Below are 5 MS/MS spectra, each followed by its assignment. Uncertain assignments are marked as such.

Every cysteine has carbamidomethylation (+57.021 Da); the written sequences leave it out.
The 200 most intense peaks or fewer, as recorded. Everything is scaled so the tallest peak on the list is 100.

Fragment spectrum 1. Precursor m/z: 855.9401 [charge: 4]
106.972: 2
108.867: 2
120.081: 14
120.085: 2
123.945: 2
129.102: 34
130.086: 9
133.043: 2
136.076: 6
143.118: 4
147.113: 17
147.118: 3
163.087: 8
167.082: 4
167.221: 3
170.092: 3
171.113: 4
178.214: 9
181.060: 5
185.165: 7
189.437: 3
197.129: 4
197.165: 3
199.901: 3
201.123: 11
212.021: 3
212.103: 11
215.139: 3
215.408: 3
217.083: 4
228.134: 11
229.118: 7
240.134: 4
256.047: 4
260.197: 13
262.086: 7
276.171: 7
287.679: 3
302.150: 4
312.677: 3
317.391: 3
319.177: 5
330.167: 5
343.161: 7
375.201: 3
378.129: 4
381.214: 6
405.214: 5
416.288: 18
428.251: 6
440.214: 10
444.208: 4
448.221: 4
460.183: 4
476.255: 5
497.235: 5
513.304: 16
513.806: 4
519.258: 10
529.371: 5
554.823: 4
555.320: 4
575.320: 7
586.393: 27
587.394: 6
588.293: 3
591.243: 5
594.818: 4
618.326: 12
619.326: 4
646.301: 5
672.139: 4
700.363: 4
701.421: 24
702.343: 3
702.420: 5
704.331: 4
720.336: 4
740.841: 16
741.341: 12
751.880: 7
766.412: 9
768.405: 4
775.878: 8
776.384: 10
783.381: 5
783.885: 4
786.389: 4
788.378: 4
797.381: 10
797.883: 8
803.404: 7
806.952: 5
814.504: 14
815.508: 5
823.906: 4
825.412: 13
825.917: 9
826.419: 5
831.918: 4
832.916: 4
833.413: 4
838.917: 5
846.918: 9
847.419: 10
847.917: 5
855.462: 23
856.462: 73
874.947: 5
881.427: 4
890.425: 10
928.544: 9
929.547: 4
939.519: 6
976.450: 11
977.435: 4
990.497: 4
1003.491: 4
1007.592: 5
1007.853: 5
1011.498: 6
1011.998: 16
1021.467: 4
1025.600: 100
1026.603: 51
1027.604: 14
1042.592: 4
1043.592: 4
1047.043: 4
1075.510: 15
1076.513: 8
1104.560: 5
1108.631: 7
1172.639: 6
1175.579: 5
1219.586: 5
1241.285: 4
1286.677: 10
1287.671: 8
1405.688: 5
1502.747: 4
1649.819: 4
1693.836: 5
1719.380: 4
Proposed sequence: no peptide assigned

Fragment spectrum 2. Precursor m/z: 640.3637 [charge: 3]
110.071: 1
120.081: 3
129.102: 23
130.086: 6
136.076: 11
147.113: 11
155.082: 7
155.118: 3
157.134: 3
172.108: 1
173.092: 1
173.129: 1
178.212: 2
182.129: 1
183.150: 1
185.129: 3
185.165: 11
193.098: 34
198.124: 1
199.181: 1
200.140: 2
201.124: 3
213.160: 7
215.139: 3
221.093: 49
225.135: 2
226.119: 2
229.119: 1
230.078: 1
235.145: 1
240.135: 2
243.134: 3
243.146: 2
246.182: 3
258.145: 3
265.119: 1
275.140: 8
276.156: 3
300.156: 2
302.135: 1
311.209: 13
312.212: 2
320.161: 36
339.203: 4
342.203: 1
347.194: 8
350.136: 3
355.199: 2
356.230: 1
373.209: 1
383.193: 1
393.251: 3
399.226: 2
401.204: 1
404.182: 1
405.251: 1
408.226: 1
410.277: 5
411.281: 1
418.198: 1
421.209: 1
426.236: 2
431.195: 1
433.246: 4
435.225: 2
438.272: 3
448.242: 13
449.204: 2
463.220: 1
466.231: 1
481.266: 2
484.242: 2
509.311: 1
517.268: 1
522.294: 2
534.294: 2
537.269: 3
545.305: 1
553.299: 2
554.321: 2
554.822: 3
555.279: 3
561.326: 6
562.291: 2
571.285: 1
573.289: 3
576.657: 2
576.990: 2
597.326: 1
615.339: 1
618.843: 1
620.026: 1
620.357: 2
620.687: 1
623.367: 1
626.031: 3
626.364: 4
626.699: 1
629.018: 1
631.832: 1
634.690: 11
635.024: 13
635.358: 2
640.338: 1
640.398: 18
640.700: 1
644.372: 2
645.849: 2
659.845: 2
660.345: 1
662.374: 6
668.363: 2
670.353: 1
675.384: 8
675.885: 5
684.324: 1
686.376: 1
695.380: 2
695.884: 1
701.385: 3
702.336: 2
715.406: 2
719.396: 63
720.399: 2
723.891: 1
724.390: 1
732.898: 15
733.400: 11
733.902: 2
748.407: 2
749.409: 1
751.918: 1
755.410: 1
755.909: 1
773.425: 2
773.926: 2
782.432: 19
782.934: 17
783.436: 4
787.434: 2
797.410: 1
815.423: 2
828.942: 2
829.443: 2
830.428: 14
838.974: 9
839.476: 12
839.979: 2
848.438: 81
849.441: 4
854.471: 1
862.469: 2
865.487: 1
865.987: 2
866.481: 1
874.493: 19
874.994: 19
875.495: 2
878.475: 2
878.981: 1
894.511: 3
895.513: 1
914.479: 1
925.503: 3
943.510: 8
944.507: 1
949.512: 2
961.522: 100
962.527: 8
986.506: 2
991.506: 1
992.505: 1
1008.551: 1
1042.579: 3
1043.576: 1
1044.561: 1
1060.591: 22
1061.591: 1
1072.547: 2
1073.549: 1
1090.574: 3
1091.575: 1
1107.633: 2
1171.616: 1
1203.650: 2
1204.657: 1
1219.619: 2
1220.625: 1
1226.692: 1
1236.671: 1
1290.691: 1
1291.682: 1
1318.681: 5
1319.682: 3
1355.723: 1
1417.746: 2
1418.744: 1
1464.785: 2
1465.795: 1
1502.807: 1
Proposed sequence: unidentified

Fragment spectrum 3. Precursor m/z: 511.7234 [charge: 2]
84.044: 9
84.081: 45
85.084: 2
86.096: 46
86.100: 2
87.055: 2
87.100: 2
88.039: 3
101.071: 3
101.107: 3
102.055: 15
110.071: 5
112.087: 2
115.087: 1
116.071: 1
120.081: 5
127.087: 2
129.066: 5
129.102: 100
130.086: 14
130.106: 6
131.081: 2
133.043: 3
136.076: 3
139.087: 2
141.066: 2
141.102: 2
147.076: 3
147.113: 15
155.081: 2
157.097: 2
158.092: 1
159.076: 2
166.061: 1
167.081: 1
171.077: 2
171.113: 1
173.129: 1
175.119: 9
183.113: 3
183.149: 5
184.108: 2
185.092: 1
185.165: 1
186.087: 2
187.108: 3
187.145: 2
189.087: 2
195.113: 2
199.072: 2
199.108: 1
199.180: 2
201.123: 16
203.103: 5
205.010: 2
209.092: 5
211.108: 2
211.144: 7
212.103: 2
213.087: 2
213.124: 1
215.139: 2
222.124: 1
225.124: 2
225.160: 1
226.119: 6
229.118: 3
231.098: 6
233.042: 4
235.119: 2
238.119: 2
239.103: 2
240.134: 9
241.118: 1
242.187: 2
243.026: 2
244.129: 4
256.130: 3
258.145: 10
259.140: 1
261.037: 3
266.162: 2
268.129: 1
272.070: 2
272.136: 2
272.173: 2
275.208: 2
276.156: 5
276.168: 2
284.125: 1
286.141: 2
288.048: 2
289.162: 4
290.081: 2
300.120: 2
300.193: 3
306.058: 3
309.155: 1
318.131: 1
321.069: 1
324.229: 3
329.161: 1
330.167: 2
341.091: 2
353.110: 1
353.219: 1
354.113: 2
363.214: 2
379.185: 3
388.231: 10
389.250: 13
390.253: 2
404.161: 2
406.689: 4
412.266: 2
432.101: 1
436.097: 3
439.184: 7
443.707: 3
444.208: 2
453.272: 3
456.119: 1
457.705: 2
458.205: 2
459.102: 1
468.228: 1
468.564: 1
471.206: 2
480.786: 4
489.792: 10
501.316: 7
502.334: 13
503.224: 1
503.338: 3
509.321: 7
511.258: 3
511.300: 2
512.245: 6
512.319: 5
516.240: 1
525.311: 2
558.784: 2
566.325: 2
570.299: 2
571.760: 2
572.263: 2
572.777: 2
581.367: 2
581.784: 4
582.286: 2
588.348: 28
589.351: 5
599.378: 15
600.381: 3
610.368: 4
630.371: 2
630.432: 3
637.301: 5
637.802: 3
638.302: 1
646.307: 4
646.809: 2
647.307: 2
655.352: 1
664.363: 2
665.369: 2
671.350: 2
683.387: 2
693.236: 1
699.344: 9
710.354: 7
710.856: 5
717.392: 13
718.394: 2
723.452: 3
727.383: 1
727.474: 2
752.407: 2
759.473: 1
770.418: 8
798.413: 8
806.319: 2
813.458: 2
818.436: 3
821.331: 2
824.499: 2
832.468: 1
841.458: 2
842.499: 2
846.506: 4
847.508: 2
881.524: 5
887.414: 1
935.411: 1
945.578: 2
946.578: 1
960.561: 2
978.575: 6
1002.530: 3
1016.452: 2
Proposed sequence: unknown

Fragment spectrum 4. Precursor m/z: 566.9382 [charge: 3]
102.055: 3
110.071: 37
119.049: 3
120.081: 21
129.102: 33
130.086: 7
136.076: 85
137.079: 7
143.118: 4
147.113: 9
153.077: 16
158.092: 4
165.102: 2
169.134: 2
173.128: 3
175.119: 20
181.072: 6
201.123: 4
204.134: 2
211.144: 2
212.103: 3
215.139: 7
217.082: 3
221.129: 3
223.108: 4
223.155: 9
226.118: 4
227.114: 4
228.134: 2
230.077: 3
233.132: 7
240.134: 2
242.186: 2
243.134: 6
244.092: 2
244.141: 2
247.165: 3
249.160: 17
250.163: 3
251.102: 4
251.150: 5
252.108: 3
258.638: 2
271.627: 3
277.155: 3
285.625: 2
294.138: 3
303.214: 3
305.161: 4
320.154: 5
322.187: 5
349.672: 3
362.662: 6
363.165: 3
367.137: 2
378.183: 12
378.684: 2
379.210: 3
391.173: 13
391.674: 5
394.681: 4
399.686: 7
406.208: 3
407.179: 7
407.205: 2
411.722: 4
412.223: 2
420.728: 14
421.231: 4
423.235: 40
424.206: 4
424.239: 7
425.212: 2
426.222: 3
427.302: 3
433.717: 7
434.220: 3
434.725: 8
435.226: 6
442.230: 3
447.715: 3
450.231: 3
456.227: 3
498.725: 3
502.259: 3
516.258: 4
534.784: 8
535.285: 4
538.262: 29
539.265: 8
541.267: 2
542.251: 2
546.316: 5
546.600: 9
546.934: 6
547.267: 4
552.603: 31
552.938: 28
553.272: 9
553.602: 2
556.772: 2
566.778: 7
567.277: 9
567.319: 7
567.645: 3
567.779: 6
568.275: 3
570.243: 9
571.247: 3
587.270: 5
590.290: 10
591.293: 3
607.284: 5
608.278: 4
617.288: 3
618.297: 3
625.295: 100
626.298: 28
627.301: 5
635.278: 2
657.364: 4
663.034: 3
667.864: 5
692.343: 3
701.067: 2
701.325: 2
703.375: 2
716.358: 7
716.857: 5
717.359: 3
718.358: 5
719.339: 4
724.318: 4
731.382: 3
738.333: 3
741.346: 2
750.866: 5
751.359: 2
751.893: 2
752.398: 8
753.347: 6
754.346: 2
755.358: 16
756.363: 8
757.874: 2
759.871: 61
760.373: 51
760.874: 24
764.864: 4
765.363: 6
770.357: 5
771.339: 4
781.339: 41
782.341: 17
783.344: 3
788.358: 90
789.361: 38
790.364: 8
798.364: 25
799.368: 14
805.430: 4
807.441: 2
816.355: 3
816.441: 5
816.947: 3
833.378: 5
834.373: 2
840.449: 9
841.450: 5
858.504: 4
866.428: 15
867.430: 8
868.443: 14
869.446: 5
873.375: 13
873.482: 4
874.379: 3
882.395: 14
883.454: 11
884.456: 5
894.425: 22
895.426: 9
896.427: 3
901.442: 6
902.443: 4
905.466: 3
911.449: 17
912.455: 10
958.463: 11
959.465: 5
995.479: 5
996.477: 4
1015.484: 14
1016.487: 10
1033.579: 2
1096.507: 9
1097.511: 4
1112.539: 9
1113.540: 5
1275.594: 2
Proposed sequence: (ac)-HSRYPGGLYSDTFR as its M+1 isotope
Probability: 0.99
Peak identities: 110.071 = H immonium, 120.081 = F immonium, 136.076 = Y immonium, 137.079 = Y immonium isotope, 158.092 = y1-NH3, 175.119 = y1, 212.103 = internal-PGG, 217.082 = internal-DT, 223.108 = internal-YS-CO, 228.134 = internal-GGL, 244.141 = internal-SR, 249.160 = internal-LY-CO, 250.163 = internal-LY-CO isotope, 251.102 = internal-YS, 277.155 = internal-LY, 305.161 = y2-NH3, 322.187 = y2, 394.681 = y6 2+, 406.208 = y3-NH3, 407.205 = internal-SRY, 423.235 = y3, 424.239 = y3 isotope, 538.262 = y4, 539.265 = y4 isotope, 556.772 = y10 2+, 607.284 = y5-H2O, 608.278 = y5-H2O isotope, 625.295 = y5, 626.298 = y5 isotope, 627.301 = y5 2nd isotope, 716.358 = y12 2+, 716.857 = y12 2+ isotope, 717.359 = y12 2+ 2nd isotope, 750.866 = y13-H2O 2+, 751.359 = y13-H2O 2+ isotope, 753.347 = b13-H2O 2+, 759.871 = y13 2+, 760.373 = y13 2+ isotope, 760.874 = y13 2+ 2nd isotope, 788.358 = y6, 789.361 = y6 isotope, 790.364 = y6 2nd isotope, 901.442 = y7, 902.443 = y7 isotope, 958.463 = y8, 959.465 = y8 isotope, 1015.484 = y9, 1016.487 = y9 isotope, 1112.539 = y10, 1113.540 = y10 isotope

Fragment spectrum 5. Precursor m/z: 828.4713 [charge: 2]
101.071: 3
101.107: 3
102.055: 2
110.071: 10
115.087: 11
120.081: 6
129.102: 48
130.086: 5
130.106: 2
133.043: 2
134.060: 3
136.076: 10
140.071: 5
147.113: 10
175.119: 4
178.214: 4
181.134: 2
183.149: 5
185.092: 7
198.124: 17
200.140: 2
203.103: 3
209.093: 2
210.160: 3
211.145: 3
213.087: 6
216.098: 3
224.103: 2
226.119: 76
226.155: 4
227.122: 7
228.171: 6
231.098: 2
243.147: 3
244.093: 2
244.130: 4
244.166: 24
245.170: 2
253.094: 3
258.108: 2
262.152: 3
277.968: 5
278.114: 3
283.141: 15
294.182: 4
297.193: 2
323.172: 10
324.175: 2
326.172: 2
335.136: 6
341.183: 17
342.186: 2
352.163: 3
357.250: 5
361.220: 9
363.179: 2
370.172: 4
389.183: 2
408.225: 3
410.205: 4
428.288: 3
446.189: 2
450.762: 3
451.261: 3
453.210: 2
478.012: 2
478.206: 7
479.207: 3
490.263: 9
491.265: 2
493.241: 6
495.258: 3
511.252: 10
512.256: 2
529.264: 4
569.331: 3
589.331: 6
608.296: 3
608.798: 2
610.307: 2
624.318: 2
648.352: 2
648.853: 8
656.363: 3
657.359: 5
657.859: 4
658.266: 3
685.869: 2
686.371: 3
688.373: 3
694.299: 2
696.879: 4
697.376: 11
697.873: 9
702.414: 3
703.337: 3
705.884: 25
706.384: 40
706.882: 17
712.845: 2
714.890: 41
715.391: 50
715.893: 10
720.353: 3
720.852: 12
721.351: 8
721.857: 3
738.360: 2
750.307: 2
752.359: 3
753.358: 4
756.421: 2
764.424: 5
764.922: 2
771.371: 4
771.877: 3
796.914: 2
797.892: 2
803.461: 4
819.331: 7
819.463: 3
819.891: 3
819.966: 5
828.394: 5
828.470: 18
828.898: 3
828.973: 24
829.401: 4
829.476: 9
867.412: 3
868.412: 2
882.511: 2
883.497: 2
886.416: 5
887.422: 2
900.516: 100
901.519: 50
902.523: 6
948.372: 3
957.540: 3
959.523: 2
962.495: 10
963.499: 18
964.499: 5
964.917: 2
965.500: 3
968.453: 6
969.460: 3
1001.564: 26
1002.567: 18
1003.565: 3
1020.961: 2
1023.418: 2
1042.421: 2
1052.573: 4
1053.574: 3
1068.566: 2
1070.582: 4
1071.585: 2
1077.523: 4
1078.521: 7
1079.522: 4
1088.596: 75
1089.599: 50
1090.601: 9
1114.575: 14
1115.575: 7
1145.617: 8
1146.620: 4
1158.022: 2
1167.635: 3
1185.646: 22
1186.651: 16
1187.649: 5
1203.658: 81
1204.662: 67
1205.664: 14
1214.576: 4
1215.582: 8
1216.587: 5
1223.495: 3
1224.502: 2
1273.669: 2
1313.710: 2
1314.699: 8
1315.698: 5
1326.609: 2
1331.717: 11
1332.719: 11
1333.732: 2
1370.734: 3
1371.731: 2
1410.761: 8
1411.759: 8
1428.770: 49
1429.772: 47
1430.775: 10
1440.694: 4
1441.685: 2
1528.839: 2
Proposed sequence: no peptide assigned

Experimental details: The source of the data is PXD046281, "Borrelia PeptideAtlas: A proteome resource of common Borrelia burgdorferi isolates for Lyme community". The material is from Borreliella burgdorferi.